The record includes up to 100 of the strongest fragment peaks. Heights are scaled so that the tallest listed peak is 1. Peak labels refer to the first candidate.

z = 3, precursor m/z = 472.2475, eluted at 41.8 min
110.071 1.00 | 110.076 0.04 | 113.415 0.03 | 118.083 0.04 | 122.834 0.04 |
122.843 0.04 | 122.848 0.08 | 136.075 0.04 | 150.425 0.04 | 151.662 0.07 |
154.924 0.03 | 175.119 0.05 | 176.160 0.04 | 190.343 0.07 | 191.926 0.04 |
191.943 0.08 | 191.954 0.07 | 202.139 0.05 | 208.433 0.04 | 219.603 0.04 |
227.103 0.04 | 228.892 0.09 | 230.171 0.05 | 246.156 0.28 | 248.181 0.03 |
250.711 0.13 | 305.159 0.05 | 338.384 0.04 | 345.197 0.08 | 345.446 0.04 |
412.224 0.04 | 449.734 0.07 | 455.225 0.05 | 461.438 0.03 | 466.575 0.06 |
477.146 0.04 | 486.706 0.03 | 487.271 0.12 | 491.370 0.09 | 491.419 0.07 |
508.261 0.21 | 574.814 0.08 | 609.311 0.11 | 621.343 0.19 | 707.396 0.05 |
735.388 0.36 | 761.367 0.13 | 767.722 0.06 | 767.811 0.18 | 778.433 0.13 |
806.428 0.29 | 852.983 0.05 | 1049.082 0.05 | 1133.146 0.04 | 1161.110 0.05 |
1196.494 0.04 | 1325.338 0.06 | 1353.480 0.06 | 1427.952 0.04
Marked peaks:
y1 175.119
y2 246.156
y5 609.311
y5^2 305.159
b1 345.197
b2 508.261
b3 621.343
b4 735.388
b5 806.428
y4-NH3 455.225
a4 707.396
a5 778.433
prec-NH3^3 466.575
internal-PE 227.103
imm H 110.071
imm Y 136.075
tag ion 230.171
Possible peptides:
* (+229.16)-DYLNAHPEAR [99%]
Formula: C59[13C]4H96N17[15N]O19
Precursor mass error: +0.2 ppm
Bonds covered: 7 of 9
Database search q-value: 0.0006
Order not shown by the fragments: H6-E8

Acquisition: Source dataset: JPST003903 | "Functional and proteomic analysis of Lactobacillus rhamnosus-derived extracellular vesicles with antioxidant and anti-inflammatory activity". Organism of origin: Lacticaseibacillus rhamnosus. Recorded for this sample: strain: BS-Pro-8 (KCTC 15876BP); material: bacterial vesicles (extracellular vesicles and cell-derived vesicles, pooled); method: TMT 6-plex, nano-LC C18, Orbitrap Exploris 480; tmt channels: extracellular vesicles and cell-derived vesicles. Proteolytic enzyme: trypsin. Fragmentation used: HCD.